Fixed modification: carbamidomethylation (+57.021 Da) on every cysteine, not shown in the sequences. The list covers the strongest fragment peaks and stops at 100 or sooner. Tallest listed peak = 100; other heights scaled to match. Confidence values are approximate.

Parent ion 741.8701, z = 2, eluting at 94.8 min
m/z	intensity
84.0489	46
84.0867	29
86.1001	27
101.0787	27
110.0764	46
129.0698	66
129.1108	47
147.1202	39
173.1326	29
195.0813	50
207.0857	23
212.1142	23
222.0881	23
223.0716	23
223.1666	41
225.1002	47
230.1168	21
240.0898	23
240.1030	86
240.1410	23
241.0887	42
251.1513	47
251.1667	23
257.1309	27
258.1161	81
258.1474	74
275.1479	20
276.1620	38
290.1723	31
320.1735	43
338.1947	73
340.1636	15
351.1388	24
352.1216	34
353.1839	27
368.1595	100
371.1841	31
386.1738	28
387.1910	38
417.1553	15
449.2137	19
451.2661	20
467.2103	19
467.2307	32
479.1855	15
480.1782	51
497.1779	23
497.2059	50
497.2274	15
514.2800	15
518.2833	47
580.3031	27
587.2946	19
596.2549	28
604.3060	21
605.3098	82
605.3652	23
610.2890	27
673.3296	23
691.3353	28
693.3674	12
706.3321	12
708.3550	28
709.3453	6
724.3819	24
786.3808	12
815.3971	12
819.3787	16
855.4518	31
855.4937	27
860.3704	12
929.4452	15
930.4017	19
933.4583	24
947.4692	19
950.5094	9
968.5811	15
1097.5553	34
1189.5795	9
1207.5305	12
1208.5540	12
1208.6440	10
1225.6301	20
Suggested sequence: EQQEILHSIEEK - 0.99
Modified residues: none
Molecular formula: C63H103N17O24
Theoretical neutral mass: 1481.7362 Da
Matched intensity: 38%
Bonds covered: 6 of 11
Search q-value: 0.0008
Source protein: Na(+)/H(+) antiporter NhaA (nhaA, O26076)
Measured neutral mass: 1481.726 Da
Fragment matches:
- 230.1168: a2
- 240.1030: b2-H2O
- 241.0887: b2-NH3
- 258.1161: b2
- 258.1474: y2-H2O
- 276.1620: y2
- 368.1595: b3-H2O
- 386.1738: b3
- 387.1910: y3-H2O
- 451.2661: int. ILHS
- 467.2307: int. HSIE
- 497.2059: b4-H2O
- 518.2833: y4
- 587.2946: y5-H2O
- 604.3060: b10^2
- 605.3098: y5
- 610.2890: b5-H2O
- 724.3819: y6-H2O
- 855.4518: y7
- 947.4692: b8-H2O
- 950.5094: y8-H2O
- 1097.5553: y9
- 1189.5795: b10-H2O
- 1208.6440: y10-NH3
- 1225.6301: y10

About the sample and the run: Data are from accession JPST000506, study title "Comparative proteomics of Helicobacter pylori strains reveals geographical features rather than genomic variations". The sample: organism: Helicobacter pylori. Digestion protease: trypsin.